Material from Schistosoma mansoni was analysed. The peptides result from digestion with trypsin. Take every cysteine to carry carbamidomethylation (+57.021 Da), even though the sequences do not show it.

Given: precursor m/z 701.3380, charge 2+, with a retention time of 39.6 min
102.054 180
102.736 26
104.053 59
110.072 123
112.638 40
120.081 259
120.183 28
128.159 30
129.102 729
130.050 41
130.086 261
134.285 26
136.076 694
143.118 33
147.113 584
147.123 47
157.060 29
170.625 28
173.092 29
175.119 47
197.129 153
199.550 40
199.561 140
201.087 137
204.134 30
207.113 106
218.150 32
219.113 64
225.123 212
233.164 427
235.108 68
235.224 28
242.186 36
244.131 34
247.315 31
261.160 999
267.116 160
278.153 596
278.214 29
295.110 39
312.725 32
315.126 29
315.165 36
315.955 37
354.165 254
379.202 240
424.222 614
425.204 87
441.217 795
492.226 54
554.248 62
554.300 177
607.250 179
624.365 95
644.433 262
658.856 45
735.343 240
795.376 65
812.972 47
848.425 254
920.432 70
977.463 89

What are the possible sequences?
1. [-17.0265]-QLEAELKDCNAK (0.99)

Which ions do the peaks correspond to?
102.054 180 imm. E
102.736 26 unknown
104.053 59 unknown
110.072 123 unknown
112.638 40 unknown
120.081 259 unknown
120.183 28 unknown
128.159 30 unknown
129.102 729 y(1)-H2O
130.050 41 unknown
130.086 261 y(1)-NH3
134.285 26 unknown
136.076 694 unknown
143.118 33 unknown
147.113 584 y(1)
147.123 47 unknown
157.060 29 unknown
170.625 28 unknown
173.092 29 unknown
175.119 47 unknown
197.129 153 a(2)
199.550 40 unknown
199.561 140 unknown
201.087 137 unknown
204.134 30 unknown
207.113 106 b(2)-H2O
218.150 32 y(2)
219.113 64 unknown
225.123 212 b(2)
233.164 427 unknown
235.108 68 unknown
235.224 28 unknown
242.186 36 unknown
244.131 34 unknown
247.315 31 unknown
261.160 999 unknown
267.116 160 unknown
278.153 596 unknown
278.214 29 unknown
295.110 39 unknown
312.725 32 unknown
315.126 29 unknown
315.165 36 y(3)-NH3
315.955 37 unknown
354.165 254 b(3)
379.202 240 unknown
424.222 614 unknown
425.204 87 b(4)
441.217 795 unknown
492.226 54 y(4)
554.248 62 b(5)
554.300 177 unknown
607.250 179 y(5)
624.365 95 unknown
644.433 262 unknown
658.856 45 unknown
735.343 240 y(6)
795.376 65 unknown
812.972 47 unknown
848.425 254 y(7)
920.432 70 unknown
977.463 89 y(8)

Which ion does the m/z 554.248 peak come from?
The identity of the m/z 554.248 peak is b(5): the first 5 residues (QLEAE), charge 1+.